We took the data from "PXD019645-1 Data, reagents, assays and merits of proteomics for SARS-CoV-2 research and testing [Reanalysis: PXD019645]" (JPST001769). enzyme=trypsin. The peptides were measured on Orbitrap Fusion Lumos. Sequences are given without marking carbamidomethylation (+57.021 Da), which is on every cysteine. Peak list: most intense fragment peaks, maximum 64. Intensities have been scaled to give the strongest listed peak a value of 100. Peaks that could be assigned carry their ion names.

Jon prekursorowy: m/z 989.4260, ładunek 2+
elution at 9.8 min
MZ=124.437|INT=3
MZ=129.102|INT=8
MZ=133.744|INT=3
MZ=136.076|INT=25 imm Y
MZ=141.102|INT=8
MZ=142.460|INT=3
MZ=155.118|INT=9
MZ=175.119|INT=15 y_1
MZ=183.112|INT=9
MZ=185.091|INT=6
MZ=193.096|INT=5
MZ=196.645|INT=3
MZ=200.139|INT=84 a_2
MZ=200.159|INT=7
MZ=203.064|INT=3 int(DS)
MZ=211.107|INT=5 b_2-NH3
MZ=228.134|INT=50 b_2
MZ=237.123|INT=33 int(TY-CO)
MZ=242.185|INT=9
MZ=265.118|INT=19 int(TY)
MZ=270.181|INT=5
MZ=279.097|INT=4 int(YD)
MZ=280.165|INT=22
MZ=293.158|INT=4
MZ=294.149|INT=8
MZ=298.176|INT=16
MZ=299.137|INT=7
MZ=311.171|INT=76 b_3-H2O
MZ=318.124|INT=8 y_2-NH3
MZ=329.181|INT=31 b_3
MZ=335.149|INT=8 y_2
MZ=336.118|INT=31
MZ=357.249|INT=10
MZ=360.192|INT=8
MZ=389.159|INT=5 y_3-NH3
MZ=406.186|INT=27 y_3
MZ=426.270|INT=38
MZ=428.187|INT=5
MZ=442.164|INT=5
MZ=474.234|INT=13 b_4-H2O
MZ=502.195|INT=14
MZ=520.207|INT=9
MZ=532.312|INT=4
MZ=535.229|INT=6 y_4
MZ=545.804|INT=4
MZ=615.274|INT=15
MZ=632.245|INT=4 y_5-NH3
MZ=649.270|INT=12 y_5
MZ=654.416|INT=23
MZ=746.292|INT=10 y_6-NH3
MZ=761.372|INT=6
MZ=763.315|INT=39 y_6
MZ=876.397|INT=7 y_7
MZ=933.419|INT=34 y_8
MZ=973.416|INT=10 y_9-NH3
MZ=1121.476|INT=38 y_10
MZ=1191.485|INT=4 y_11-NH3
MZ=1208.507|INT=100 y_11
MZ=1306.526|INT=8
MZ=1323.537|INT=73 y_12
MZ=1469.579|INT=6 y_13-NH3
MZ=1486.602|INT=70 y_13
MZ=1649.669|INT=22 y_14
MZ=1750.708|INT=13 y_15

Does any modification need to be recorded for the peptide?
No, none.

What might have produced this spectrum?
NITYYDSMGGINNEACR
Chance of being right: 0.99
Could also be: n/a

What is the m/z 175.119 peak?
m/z 175.119, ion y_1, the last residue (R), charge 1+.

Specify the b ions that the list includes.
b2 and b3.